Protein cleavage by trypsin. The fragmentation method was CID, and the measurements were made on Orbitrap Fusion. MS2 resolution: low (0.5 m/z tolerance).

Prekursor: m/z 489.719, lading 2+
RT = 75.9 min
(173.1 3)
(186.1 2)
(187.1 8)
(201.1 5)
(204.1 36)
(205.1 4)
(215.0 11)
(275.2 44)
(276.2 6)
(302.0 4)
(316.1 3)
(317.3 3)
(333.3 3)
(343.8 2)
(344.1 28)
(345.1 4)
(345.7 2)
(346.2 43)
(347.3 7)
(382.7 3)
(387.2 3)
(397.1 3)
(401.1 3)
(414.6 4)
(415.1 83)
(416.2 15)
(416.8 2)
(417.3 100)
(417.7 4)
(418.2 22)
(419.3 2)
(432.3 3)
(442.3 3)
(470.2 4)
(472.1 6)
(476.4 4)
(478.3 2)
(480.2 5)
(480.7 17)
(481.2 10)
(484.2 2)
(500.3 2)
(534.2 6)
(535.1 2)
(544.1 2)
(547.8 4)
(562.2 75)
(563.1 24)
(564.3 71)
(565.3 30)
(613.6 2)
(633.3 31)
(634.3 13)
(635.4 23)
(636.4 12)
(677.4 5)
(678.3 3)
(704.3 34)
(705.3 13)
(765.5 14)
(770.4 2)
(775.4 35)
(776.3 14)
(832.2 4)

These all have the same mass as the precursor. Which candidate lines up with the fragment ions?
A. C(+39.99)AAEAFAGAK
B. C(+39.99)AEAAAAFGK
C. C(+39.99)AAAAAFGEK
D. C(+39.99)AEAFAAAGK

D fits best. Matches among the b and y ions: 11 for A, 10 for B, 8 for C and 16 for D.

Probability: 90%
Fragment matches:
204.1 → y2
275.2 → y3
346.2 → y4
417.3 → y5
564.3 → y6
635.4 → y7
382.7 → y8++
215.0 → b2
344.1 → b3
415.1 → b4
562.2 → b5
633.3 → b6
704.3 → b7
775.4 → b8
186.1 → y2-H2O
397.1 → b4-H2O
544.1 → b5-H2O
316.1 → a3
387.2 → a4
534.2 → a5
187.1 → a2 or y2-NH3
480.7 → precursor-H2O++
416.2 → b4 iso1
563.1 → b5 iso1
565.3 → y6 iso1
634.3 → b6 iso1
636.4 → y7 iso1
705.3 → b7 iso1
776.3 → b8 iso1